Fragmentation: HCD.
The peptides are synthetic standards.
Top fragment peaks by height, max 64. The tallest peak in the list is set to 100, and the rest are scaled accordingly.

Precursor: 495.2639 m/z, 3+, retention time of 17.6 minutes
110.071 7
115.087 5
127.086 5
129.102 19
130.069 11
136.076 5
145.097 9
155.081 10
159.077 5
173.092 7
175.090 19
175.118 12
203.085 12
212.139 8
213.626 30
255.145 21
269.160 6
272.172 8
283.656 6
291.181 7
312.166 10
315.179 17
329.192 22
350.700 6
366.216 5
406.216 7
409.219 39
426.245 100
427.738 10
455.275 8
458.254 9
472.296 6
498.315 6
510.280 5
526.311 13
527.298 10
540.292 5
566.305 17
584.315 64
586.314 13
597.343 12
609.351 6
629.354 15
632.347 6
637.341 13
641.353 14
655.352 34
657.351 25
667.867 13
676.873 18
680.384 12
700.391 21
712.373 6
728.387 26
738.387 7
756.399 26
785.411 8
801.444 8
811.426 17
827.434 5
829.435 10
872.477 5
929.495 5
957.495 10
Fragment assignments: {"175.118": "y1 +R", "272.172": "y2 +P", "329.192": "y3 +G", "426.245": "y4 +P", "213.626": "y4 2+", "527.298": "y5 +T", "584.315": "y6 +G", "655.352": "y7 +A", "756.399": "y8 +T", "827.434": "y9 +A", "641.353": "y13 2+", "676.873": "y14 2+ +A", "203.085": "b2 +MA", "458.254": "b4 +VR", "586.314": "b5 +Q", "657.351": "b6 +A", "728.387": "b7 +A", "829.435": "b8 +T", "957.495": "b10 +AG", "255.145": "y2-NH3", "312.166": "y3-NH3", "409.219": "y4-NH3", "566.305": "y6-H2O", "283.656": "y6-H2O 2+", "637.341": "y7-H2O", "738.387": "y8-H2O", "632.347": "y13-H2O 2+", "667.867": "y14-H2O 2+", "811.426": "b8-H2O", "406.216": "b8-H2O 2+", "175.090": "a2", "629.354": "a6", "700.391": "a7", "801.444": "a8", "929.495": "a10", "127.086": "int. PG-CO", "145.097": "int. AT-CO", "155.081": "int. PG", "159.077": "int. GT", "173.092": "int. AT", "455.275": "int. AVRQ"}
Assignment: MAVRQAATAGTPGPR
Probability correct: 0.99
Modified residues: none
Molecular formula: C61H106N22O19S
Mass error: -1.8 ppm
Measured neutral mass: 1482.770 Da
Residues the ladder does not order: V3-R4